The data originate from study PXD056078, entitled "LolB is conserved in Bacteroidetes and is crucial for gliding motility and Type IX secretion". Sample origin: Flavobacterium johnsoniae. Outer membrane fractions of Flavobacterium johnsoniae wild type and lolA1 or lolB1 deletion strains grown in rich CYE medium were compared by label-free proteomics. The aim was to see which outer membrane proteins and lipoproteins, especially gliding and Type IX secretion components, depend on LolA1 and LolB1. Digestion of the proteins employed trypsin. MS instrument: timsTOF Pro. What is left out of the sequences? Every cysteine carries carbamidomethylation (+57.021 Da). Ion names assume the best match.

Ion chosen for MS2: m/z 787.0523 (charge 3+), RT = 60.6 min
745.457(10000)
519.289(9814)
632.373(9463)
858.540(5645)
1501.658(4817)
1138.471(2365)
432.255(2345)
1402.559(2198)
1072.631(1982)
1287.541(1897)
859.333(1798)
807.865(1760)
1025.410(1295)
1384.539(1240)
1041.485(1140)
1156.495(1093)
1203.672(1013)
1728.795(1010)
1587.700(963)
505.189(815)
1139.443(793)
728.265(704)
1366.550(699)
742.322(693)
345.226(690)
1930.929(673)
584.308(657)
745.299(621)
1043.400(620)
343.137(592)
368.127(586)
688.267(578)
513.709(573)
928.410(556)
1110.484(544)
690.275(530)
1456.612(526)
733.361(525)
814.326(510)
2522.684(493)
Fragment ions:
345.23,y3 +LGR
432.26,y4 +S
519.29,y5 +S
632.37,y6 +L
745.46,y7 +L
858.54,y8 +I
1072.63,y10 +DV
1203.67,y11 +M
343.14,b5
688.27,b9
745.30,b10 +G
859.33,b12 +GG
1043.40,b14 +PS
1156.50,b15 +L
1287.54,b16 +M
1402.56,b17 +D
1501.66,b18 +V
728.27,b10-NH3
1025.41,b14-H2O
1138.47,b15-H2O
1384.54,b17-H2O
Proposed peptide: GGGGNSGSNGGGPSLMDVILLSSLGR (0.90)
Mods: none
Molecular formula: C96H163N31O36S
Theoretical neutral mass: 2358.1598 Da
Matched intensity: 81%
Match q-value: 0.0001
Protein match: TPM domain-containing protein (SAMN05444388_113104, A0A1M5UDL9)
Position in protein: 209-234